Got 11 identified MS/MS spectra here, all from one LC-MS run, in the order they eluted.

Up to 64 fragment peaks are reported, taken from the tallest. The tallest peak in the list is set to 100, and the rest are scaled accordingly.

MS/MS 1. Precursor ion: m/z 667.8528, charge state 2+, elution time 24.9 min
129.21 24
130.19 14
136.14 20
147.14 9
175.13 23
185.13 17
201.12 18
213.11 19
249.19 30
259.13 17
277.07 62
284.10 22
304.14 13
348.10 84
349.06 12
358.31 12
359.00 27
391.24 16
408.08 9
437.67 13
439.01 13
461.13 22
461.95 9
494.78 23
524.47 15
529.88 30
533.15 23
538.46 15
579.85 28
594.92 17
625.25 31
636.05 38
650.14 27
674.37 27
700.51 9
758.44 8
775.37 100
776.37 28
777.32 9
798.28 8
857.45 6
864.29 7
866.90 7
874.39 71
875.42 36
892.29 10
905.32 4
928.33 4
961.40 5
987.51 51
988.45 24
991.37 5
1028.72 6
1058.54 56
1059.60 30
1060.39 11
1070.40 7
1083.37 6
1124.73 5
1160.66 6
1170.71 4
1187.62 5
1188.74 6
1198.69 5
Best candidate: M[Oxidation]EALVTELKER
Assignment confidence: 0.99
Formula: C56H99N15O20S
Share of listed intensity explained: 56%
Measured neutral mass: 1333.691 Da
Order taken from the database: E7-K9
Peak labels:
129.21 24 ?
130.19 14 ?
136.14 20 ?
147.14 9 ?
175.13 23 y1
185.13 17 ?
201.12 18 ?
213.11 19 ?
249.19 30 ?
259.13 17 b2-H2O
277.07 62 b2
284.10 22 ?
304.14 13 y2
348.10 84 b3
349.06 12 ?
358.31 12 ?
359.00 27 ?
391.24 16 ?
408.08 9 ?
437.67 13 y7 2+
439.01 13 ?
461.13 22 b4
461.95 9 b4 isotope
494.78 23 y8 2+
524.47 15 ?
529.88 30 y9 2+
533.15 23 ?
538.46 15 ?
579.85 28 ?
594.92 17 ?
625.25 31 ?
636.05 38 ?
650.14 27 ?
674.37 27 y5
700.51 9 ?
758.44 8 ?
775.37 100 y6
776.37 28 y6 isotope
777.32 9 ?
798.28 8 ?
857.45 6 y7-NH3
864.29 7 ?
866.90 7 ?
874.39 71 y7
875.42 36 y7 isotope
892.29 10 ?
905.32 4 ?
928.33 4 ?
961.40 5 ?
987.51 51 y8
988.45 24 y8 isotope
991.37 5 ?
1028.72 6 ?
1058.54 56 y9
1059.60 30 y9 isotope
1060.39 11 ?
1070.40 7 ?
1083.37 6 ?
1124.73 5 ?
1160.66 6 b10
1170.71 4 y10-NH3
1187.62 5 y10
1188.74 6 ?
1198.69 5 ?

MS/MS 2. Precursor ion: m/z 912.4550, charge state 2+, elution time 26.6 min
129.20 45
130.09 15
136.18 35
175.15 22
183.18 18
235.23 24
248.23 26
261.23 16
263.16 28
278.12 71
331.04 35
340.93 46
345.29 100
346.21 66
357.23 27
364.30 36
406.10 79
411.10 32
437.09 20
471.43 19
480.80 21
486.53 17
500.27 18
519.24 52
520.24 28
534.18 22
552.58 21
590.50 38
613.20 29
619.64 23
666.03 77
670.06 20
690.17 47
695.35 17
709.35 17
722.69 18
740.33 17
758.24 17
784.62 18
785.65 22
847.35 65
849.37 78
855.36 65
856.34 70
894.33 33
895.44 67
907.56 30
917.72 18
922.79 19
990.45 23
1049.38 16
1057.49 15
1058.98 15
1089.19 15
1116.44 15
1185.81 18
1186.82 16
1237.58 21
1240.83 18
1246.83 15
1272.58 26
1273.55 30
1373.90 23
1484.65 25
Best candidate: YVTSTSTQTPSANEPLK
Assignment confidence: 0.99
Formula: C78H126N20O30
Share of listed intensity explained: 19%
Measured neutral mass: 1822.895 Da
Order taken from the database: Y1-V2, Q8-T9, S11-N13, P15-K17
Peak labels:
129.20 45 y1-H2O
130.09 15 ?
136.18 35 ?
175.15 22 ?
183.18 18 ?
235.23 24 a2
248.23 26 ?
261.23 16 ?
263.16 28 b2
278.12 71 ?
331.04 35 ?
340.93 46 ?
345.29 100 ?
346.21 66 ?
357.23 27 y3
364.30 36 b3
406.10 79 ?
411.10 32 ?
437.09 20 ?
471.43 19 ?
480.80 21 ?
486.53 17 y4
500.27 18 ?
519.24 52 ?
520.24 28 ?
534.18 22 b5-H2O
552.58 21 ?
590.50 38 ?
613.20 29 ?
619.64 23 ?
666.03 77 ?
670.06 20 ?
690.17 47 ?
695.35 17 ?
709.35 17 ?
722.69 18 ?
740.33 17 b7
758.24 17 y7
784.62 18 ?
785.65 22 ?
847.35 65 ?
849.37 78 ?
855.36 65 y8
856.34 70 ?
894.33 33 ?
895.44 67 ?
907.56 30 ?
917.72 18 ?
922.79 19 ?
990.45 23 ?
1049.38 16 b10-NH3
1057.49 15 ?
1058.98 15 ?
1089.19 15 ?
1116.44 15 ?
1185.81 18 y11
1186.82 16 y11 isotope
1237.58 21 ?
1240.83 18 ?
1246.83 15 ?
1272.58 26 y12
1273.55 30 ?
1373.90 23 y13
1484.65 25 ?

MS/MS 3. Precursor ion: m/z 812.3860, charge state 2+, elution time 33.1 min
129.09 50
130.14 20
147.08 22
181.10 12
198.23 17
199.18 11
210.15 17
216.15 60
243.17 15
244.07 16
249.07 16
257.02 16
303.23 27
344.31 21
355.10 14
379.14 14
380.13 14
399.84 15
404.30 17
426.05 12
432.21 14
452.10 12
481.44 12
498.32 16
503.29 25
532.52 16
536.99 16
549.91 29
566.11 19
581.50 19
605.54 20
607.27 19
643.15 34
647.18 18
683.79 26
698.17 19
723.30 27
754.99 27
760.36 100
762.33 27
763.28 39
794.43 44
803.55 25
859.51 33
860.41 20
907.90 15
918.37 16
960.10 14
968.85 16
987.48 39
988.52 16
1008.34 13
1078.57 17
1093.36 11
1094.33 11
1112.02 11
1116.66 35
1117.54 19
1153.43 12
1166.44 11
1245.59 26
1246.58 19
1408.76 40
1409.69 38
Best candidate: SQYEEQVGSLAEQR
Assignment confidence: 0.99
Formula: C67H106N20O27
Share of listed intensity explained: 40%
Measured neutral mass: 1622.757 Da
Order taken from the database: S1-Q2, G8-S9, Q13-R14
Peak labels:
129.09 50 ?
130.14 20 ?
147.08 22 ?
181.10 12 ?
198.23 17 b2-H2O
199.18 11 ?
210.15 17 ?
216.15 60 b2
243.17 15 ?
244.07 16 ?
249.07 16 ?
257.02 16 ?
303.23 27 y2
344.31 21 ?
355.10 14 ?
379.14 14 b3
380.13 14 ?
399.84 15 ?
404.30 17 ?
426.05 12 ?
432.21 14 y3
452.10 12 ?
481.44 12 ?
498.32 16 ?
503.29 25 y4
532.52 16 ?
536.99 16 ?
549.91 29 ?
566.11 19 ?
581.50 19 ?
605.54 20 ?
607.27 19 ?
643.15 34 ?
647.18 18 ?
683.79 26 ?
698.17 19 ?
723.30 27 ?
754.99 27 ?
760.36 100 y7
762.33 27 ?
763.28 39 ?
794.43 44 ?
803.55 25 p-H2O 2+
859.51 33 y8
860.41 20 y8 isotope
907.90 15 ?
918.37 16 ?
960.10 14 ?
968.85 16 ?
987.48 39 y9
988.52 16 y9 isotope
1008.34 13 b9
1078.57 17 ?
1093.36 11 ?
1094.33 11 ?
1112.02 11 ?
1116.66 35 y10
1117.54 19 y10 isotope
1153.43 12 ?
1166.44 11 ?
1245.59 26 y11
1246.58 19 y11 isotope
1408.76 40 y12
1409.69 38 y12 isotope

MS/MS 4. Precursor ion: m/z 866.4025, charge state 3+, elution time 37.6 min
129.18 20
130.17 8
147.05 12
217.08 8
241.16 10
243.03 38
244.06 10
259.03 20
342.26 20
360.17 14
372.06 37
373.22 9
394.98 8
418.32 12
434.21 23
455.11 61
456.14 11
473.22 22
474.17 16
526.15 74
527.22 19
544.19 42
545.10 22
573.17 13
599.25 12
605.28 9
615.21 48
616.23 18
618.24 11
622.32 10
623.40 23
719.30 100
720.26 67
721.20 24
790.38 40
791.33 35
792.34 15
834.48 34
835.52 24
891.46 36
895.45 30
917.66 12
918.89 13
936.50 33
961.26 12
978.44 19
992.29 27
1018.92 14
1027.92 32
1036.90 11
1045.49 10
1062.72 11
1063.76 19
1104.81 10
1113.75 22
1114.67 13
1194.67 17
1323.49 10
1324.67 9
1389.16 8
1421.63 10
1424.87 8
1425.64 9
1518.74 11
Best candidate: [Acetyl]-AEETAALSTEKTEDTSTAPSTSAEK
Assignment confidence: 0.99
Formula: C105H173N27O49
Share of listed intensity explained: 58%
Measured neutral mass: 2596.186 Da
Order taken from the database: A1-E2, L7-E10, K11-T12, E13-D14, S20-T21, S22-E24
Peak labels:
129.18 20 ?
130.17 8 ?
147.05 12 y1
217.08 8 ?
241.16 10 ?
243.03 38 b2
244.06 10 ?
259.03 20 ?
342.26 20 ?
360.17 14 y7 2+
372.06 37 b3
373.22 9 b3 isotope
394.98 8 ?
418.32 12 ?
434.21 23 y4
455.11 61 b4-H2O
456.14 11 b4-H2O isotope
473.22 22 b4
474.17 16 ?
526.15 74 b5-H2O
527.22 19 b5-H2O isotope
544.19 42 b5
545.10 22 ?
573.17 13 ?
599.25 12 ?
605.28 9 y6-NH3
615.21 48 b6
616.23 18 b6 isotope
618.24 11 ?
622.32 10 y6
623.40 23 ?
719.30 100 y7
720.26 67 ?
721.20 24 ?
790.38 40 y8
791.33 35 ?
792.34 15 ?
834.48 34 ?
835.52 24 ?
891.46 36 y9
895.45 30 b17-H2O 2+
917.66 12 ?
918.89 13 ?
936.50 33 ?
961.26 12 ?
978.44 19 y10
992.29 27 y19 2+
1018.92 14 y20-NH3 2+ or y20-H2O 2+
1027.92 32 y20 2+
1036.90 11 ?
1045.49 10 b10
1062.72 11 ?
1063.76 19 ?
1104.81 10 ?
1113.75 22 y22 2+
1114.67 13 ?
1194.67 17 ?
1323.49 10 y13
1324.67 9 y13 isotope
1389.16 8 ?
1421.63 10 ?
1424.87 8 ?
1425.64 9 ?
1518.74 11 b14

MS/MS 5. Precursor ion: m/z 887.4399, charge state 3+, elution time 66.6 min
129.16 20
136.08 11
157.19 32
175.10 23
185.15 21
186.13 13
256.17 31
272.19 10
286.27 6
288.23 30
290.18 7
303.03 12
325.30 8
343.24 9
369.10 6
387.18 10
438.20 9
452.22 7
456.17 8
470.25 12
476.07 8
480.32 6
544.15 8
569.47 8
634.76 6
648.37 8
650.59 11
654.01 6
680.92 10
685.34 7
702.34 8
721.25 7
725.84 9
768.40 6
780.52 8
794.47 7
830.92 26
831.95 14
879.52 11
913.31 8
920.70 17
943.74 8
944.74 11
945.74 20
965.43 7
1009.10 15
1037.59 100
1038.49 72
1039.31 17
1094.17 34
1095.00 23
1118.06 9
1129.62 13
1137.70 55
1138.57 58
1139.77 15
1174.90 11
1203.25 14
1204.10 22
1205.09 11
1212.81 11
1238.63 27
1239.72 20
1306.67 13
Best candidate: AIAMSLGQDITMEQRAELPEETAR
Assignment confidence: 0.99
Formula: C110H186N32O40S2
Share of listed intensity explained: 42%
Measured neutral mass: 2659.298 Da
Order taken from the database: A1-I2, Q8-I10, M12-E13, Q14-L18, P19-E20, E21-A23
Peak labels:
129.16 20 ?
136.08 11 ?
157.19 32 a2 or y1-H2O
175.10 23 y1
185.15 21 b2
186.13 13 ?
256.17 31 b3
272.19 10 ?
286.27 6 ?
288.23 30 ?
290.18 7 ?
303.03 12 ?
325.30 8 ?
343.24 9 ?
369.10 6 b4-H2O
387.18 10 b4
438.20 9 ?
452.22 7 ?
456.17 8 b5-H2O
470.25 12 ?
476.07 8 y4
480.32 6 ?
544.15 8 ?
569.47 8 ?
634.76 6 ?
648.37 8 ?
650.59 11 y11 2+
654.01 6 ?
680.92 10 ?
685.34 7 y6-NH3
702.34 8 y6
721.25 7 ?
725.84 9 ?
768.40 6 ?
780.52 8 y13 2+
794.47 7 ?
830.92 26 y14 2+
831.95 14 ?
879.52 11 ?
913.31 8 ?
920.70 17 ?
943.74 8 ?
944.74 11 y16 2+ or y8
945.74 20 ?
965.43 7 ?
1009.10 15 y17 2+
1037.59 100 y18 2+
1038.49 72 ?
1039.31 17 ?
1094.17 34 y19 2+
1095.00 23 ?
1118.06 9 ?
1129.62 13 ?
1137.70 55 y20 2+
1138.57 58 ?
1139.77 15 ?
1174.90 11 ?
1203.25 14 y21 2+
1204.10 22 ?
1205.09 11 ?
1212.81 11 ?
1238.63 27 y22 2+
1239.72 20 ?
1306.67 13 ?

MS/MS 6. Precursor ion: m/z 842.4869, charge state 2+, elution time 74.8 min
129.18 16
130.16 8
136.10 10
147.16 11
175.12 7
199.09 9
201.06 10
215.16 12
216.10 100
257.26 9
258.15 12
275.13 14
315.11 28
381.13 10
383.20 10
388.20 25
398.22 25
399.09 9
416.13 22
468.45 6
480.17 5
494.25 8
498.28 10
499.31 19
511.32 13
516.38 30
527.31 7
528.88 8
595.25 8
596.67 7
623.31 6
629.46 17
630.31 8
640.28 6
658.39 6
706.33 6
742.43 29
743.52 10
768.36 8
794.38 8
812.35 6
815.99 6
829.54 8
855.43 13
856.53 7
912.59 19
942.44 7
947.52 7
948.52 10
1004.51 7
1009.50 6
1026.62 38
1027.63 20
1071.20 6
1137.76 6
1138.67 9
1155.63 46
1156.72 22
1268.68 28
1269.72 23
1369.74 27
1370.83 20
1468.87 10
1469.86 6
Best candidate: TNVTLENGILIQLQK
Assignment confidence: 0.99
Formula: C74H130N20O24
Share of listed intensity explained: 76%
Measured neutral mass: 1682.959 Da
Order taken from the database: T1-N2
Peak labels:
129.18 16 ?
130.16 8 ?
136.10 10 ?
147.16 11 y1
175.12 7 ?
199.09 9 b2-NH3
201.06 10 ?
215.16 12 ?
216.10 100 b2
257.26 9 ?
258.15 12 y2-NH3
275.13 14 y2
315.11 28 b3
381.13 10 ?
383.20 10 ?
388.20 25 y3
398.22 25 b4-H2O
399.09 9 ?
416.13 22 b4
468.45 6 ?
480.17 5 ?
494.25 8 ?
498.28 10 y4-H2O
499.31 19 y4-NH3
511.32 13 b5-H2O
516.38 30 y4
527.31 7 ?
528.88 8 ?
595.25 8 ?
596.67 7 ?
623.31 6 ?
629.46 17 y5
630.31 8 ?
640.28 6 b6-H2O
658.39 6 b6
706.33 6 ?
742.43 29 y6
743.52 10 y6 isotope
768.36 8 ?
794.38 8 ?
812.35 6 b8-NH3
815.99 6 ?
829.54 8 b8
855.43 13 y7
856.53 7 y7 isotope
912.59 19 y8
942.44 7 b9
947.52 7 ?
948.52 10 ?
1004.51 7 ?
1009.50 6 y9-NH3
1026.62 38 y9
1027.63 20 y9 isotope
1071.20 6 ?
1137.76 6 y10-H2O
1138.67 9 y10-NH3
1155.63 46 y10
1156.72 22 y10 isotope
1268.68 28 y11
1269.72 23 y11 isotope
1369.74 27 y12
1370.83 20 y12 isotope
1468.87 10 y13
1469.86 6 y13 isotope

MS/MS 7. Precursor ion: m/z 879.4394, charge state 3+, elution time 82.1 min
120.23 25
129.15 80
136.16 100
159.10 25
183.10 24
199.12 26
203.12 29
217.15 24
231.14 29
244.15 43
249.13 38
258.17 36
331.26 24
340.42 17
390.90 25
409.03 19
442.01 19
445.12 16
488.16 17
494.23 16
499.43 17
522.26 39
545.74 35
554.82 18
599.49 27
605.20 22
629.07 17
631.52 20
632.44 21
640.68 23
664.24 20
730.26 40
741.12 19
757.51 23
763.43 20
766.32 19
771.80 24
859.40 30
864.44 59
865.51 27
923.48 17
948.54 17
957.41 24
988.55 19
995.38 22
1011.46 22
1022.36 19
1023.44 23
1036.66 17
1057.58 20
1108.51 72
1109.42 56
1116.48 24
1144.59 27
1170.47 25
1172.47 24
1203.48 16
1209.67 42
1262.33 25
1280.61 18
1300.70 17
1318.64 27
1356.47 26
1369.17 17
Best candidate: LPPTLPSSASGGNTFTPFTVSDESVK
Assignment confidence: 0.90
Formula: C117H182N28O41
Share of listed intensity explained: 30%
Measured neutral mass: 2635.296 Da
Order taken from the database: P2-L5, P6-T14, F18-T19, S21-K26
Peak labels:
120.23 25 ?
129.15 80 y1-H2O
136.16 100 ?
159.10 25 ?
183.10 24 a2
199.12 26 ?
203.12 29 ?
217.15 24 ?
231.14 29 ?
244.15 43 ?
249.13 38 ?
258.17 36 ?
331.26 24 ?
340.42 17 ?
390.90 25 ?
409.03 19 ?
442.01 19 ?
445.12 16 ?
488.16 17 ?
494.23 16 ?
499.43 17 ?
522.26 39 b5
545.74 35 ?
554.82 18 y10 2+
599.49 27 ?
605.20 22 ?
629.07 17 ?
631.52 20 ?
632.44 21 ?
640.68 23 b14 2+
664.24 20 y6
730.26 40 ?
741.12 19 ?
757.51 23 ?
763.43 20 y7
766.32 19 ?
771.80 24 ?
859.40 30 ?
864.44 59 y8 or b9
865.51 27 ?
923.48 17 a10
948.54 17 ?
957.41 24 ?
988.55 19 ?
995.38 22 ?
1011.46 22 y9
1022.36 19 ?
1023.44 23 ?
1036.66 17 ?
1057.58 20 ?
1108.51 72 y10
1109.42 56 y10 isotope
1116.48 24 ?
1144.59 27 ?
1170.47 25 ?
1172.47 24 ?
1203.48 16 ?
1209.67 42 y11
1262.33 25 y25 2+
1280.61 18 b14
1300.70 17 ?
1318.64 27 ?
1356.47 26 ?
1369.17 17 ?

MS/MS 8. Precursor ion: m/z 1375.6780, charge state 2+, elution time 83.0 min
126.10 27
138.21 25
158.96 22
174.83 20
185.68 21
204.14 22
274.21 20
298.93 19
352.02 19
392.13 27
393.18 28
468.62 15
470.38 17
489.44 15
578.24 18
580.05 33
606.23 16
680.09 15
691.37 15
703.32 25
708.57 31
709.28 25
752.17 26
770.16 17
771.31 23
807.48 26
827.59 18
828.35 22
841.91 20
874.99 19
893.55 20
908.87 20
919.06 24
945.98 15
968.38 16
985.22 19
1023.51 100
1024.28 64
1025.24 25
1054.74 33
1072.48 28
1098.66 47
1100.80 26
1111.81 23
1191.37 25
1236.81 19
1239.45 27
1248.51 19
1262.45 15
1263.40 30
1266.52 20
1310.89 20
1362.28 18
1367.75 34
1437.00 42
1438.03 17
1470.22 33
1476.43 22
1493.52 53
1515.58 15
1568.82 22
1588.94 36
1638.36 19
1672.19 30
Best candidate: KYGLMDNYLDTTVNVPVGAQGGYFK
Assignment confidence: 0.90
Formula: C125H188N30O38S
Share of listed intensity explained: 20%
Measured neutral mass: 2749.341 Da
Order taken from the database: K1-D6, N7-L9, D10-T11, T12-V13, N14-V15, P16-V17, G18-K25
Peak labels:
126.10 27 ?
138.21 25 ?
158.96 22 ?
174.83 20 ?
185.68 21 ?
204.14 22 ?
274.21 20 b2-H2O
298.93 19 ?
352.02 19 ?
392.13 27 ?
393.18 28 ?
468.62 15 ?
470.38 17 ?
489.44 15 ?
578.24 18 ?
580.05 33 ?
606.23 16 ?
680.09 15 ?
691.37 15 b6-NH3
703.32 25 ?
708.57 31 b6
709.28 25 ?
752.17 26 ?
770.16 17 ?
771.31 23 ?
807.48 26 ?
827.59 18 y8
828.35 22 ?
841.91 20 ?
874.99 19 ?
893.55 20 ?
908.87 20 ?
919.06 24 ?
945.98 15 ?
968.38 16 b8-NH3
985.22 19 ?
1023.51 100 y10
1024.28 64 ?
1025.24 25 ?
1054.74 33 ?
1072.48 28 ?
1098.66 47 b9
1100.80 26 ?
1111.81 23 ?
1191.37 25 ?
1236.81 19 y12
1239.45 27 ?
1248.51 19 ?
1262.45 15 ?
1263.40 30 ?
1266.52 20 ?
1310.89 20 ?
1362.28 18 ?
1367.75 34 ?
1437.00 42 y14
1438.03 17 y14 isotope
1470.22 33 ?
1476.43 22 ?
1493.52 53 ?
1515.58 15 ?
1568.82 22 ?
1588.94 36 ?
1638.36 19 ?
1672.19 30 ?

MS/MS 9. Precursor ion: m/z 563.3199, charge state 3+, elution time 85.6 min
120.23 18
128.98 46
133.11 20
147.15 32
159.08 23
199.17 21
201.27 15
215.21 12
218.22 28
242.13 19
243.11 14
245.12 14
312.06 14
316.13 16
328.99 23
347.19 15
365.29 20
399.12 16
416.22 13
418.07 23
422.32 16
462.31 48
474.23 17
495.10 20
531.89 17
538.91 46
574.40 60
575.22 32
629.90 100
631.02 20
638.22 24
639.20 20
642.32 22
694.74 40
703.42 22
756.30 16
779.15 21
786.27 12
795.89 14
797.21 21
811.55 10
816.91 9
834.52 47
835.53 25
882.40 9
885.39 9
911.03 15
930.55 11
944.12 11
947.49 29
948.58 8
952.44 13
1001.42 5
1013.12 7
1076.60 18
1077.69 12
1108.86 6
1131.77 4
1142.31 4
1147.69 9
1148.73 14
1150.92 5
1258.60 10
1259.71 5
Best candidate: EGLLQAELMKLPFAK
Assignment confidence: 0.99
Formula: C78H130N18O21S
Share of listed intensity explained: 43%
Measured neutral mass: 1686.938 Da
Order taken from the database: E1-L3, L4-Q5, K10-L11
Peak labels:
120.23 18 Imm-F
128.98 46 ?
133.11 20 ?
147.15 32 y1
159.08 23 a2
199.17 21 ?
201.27 15 ?
215.21 12 ?
218.22 28 y2
242.13 19 ?
243.11 14 ?
245.12 14 ?
312.06 14 ?
316.13 16 ?
328.99 23 ?
347.19 15 y3-H2O
365.29 20 y3
399.12 16 ?
416.22 13 ?
418.07 23 y7 2+
422.32 16 ?
462.31 48 y4
474.23 17 y8 2+
495.10 20 ?
531.89 17 ?
538.91 46 y9 2+
574.40 60 y10 2+
575.22 32 ?
629.90 100 ?
631.02 20 ?
638.22 24 ?
639.20 20 ?
642.32 22 ?
694.74 40 y12 2+
703.42 22 y6
756.30 16 ?
779.15 21 ?
786.27 12 ?
795.89 14 ?
797.21 21 ?
811.55 10 ?
816.91 9 ?
834.52 47 y7
835.53 25 y7 isotope
882.40 9 ?
885.39 9 ?
911.03 15 ?
930.55 11 y8-NH3
944.12 11 ?
947.49 29 y8
948.58 8 y8 isotope
952.44 13 ?
1001.42 5 ?
1013.12 7 ?
1076.60 18 y9
1077.69 12 y9 isotope
1108.86 6 ?
1131.77 4 ?
1142.31 4 ?
1147.69 9 y10
1148.73 14 ?
1150.92 5 ?
1258.60 10 ?
1259.71 5 ?

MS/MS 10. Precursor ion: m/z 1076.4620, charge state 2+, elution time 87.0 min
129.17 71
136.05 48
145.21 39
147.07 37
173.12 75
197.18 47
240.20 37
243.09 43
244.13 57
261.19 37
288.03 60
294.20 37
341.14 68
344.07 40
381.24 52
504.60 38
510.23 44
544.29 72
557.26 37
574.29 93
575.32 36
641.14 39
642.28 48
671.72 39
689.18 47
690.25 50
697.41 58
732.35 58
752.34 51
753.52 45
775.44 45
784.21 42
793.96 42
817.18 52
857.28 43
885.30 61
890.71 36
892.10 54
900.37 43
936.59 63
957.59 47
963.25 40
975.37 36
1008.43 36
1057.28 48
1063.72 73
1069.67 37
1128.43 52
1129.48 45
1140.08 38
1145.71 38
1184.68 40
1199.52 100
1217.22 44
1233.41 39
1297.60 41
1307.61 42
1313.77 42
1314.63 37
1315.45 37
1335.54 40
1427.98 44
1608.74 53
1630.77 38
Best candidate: TADQQYMDAFNDELESFK
Assignment confidence: 0.99
Formula: C93H134N22O35S
Share of listed intensity explained: 27%
Measured neutral mass: 2150.909 Da
Order taken from the database: T1-A2, Y6-D8, F10-D12, E13-L14
Peak labels:
129.17 71 ?
136.05 48 Imm-Y
145.21 39 a2
147.07 37 y1
173.12 75 b2
197.18 47 ?
240.20 37 ?
243.09 43 ?
244.13 57 ?
261.19 37 ?
288.03 60 b3
294.20 37 y2
341.14 68 ?
344.07 40 ?
381.24 52 y3
504.60 38 ?
510.23 44 y4
544.29 72 b5
557.26 37 ?
574.29 93 ?
575.32 36 ?
641.14 39 ?
642.28 48 ?
671.72 39 ?
689.18 47 ?
690.25 50 b6-NH3
697.41 58 ?
732.35 58 ?
752.34 51 y6
753.52 45 ?
775.44 45 ?
784.21 42 ?
793.96 42 ?
817.18 52 ?
857.28 43 ?
885.30 61 ?
890.71 36 ?
892.10 54 ?
900.37 43 ?
936.59 63 ?
957.59 47 ?
963.25 40 ?
975.37 36 ?
1008.43 36 ?
1057.28 48 ?
1063.72 73 ?
1069.67 37 ?
1128.43 52 y9
1129.48 45 y9 isotope
1140.08 38 ?
1145.71 38 ?
1184.68 40 ?
1199.52 100 y10
1217.22 44 ?
1233.41 39 ?
1297.60 41 ?
1307.61 42 ?
1313.77 42 ?
1314.63 37 ?
1315.45 37 ?
1335.54 40 ?
1427.98 44 ?
1608.74 53 y13
1630.77 38 ?

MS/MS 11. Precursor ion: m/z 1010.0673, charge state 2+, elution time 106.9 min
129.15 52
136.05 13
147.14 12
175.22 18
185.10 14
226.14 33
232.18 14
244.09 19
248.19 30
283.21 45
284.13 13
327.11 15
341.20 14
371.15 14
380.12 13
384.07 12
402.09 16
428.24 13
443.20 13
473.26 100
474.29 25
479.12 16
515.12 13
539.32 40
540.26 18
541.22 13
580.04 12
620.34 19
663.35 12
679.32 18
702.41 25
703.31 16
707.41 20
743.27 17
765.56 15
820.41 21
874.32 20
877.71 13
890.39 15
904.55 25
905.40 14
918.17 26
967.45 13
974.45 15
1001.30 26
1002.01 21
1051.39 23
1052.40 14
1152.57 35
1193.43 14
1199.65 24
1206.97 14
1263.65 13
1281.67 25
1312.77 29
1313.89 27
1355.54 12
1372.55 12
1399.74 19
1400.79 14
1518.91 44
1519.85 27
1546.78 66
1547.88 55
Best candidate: ALGAEVLERLFLSFPQTK
Assignment confidence: 0.99
Formula: C94H151N23O26
Share of listed intensity explained: 42%
Measured neutral mass: 2018.120 Da
Order taken from the database: G3-L10, P15-Q16
Peak labels:
129.15 52 y1-H2O
136.05 13 ?
147.14 12 y1
175.22 18 ?
185.10 14 b2
226.14 33 ?
232.18 14 ?
244.09 19 ?
248.19 30 y2
283.21 45 ?
284.13 13 ?
327.11 15 ?
341.20 14 ?
371.15 14 ?
380.12 13 ?
384.07 12 ?
402.09 16 ?
428.24 13 ?
443.20 13 ?
473.26 100 y4
474.29 25 y4 isotope
479.12 16 ?
515.12 13 ?
539.32 40 ?
540.26 18 ?
541.22 13 ?
580.04 12 ?
620.34 19 y5
663.35 12 ?
679.32 18 ?
702.41 25 ?
703.31 16 ?
707.41 20 y6
743.27 17 ?
765.56 15 ?
820.41 21 y7
874.32 20 ?
877.71 13 ?
890.39 15 ?
904.55 25 ?
905.40 14 ?
918.17 26 y16 2+
967.45 13 y8
974.45 15 y17 2+
1001.30 26 p-H2O 2+
1002.01 21 ?
1051.39 23 ?
1052.40 14 ?
1152.57 35 ?
1193.43 14 ?
1199.65 24 b11
1206.97 14 ?
1263.65 13 ?
1281.67 25 ?
1312.77 29 b12
1313.89 27 b12 isotope
1355.54 12 ?
1372.55 12 ?
1399.74 19 b13
1400.79 14 b13 isotope
1518.91 44 ?
1519.85 27 ?
1546.78 66 b14
1547.88 55 b14 isotope

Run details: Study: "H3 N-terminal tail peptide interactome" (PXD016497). The sample under study is from Xenopus laevis. Cleaved with trypsin. Fragmentation was carried out by HCD, with Orbitrap Fusion as the instrument. Expect fragment mass errors of up to 0.5 m/z.